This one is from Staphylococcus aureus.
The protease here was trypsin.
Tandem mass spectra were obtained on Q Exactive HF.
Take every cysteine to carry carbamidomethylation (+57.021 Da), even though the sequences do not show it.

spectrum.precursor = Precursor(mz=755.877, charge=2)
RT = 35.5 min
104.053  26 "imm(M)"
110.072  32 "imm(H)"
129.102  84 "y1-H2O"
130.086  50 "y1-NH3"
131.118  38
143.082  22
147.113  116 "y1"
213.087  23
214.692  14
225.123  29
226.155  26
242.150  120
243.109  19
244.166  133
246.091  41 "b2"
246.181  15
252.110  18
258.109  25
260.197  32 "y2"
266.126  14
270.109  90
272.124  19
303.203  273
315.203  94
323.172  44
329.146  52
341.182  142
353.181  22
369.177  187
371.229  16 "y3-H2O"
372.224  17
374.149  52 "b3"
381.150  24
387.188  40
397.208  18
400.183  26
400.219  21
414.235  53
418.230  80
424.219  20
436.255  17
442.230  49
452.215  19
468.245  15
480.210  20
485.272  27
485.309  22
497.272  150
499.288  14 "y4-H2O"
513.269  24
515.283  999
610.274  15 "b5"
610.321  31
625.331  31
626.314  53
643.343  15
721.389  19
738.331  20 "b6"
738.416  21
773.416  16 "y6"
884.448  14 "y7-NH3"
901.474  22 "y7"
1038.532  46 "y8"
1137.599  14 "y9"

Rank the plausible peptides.
MNQVHQQQQELK (confidence 99%)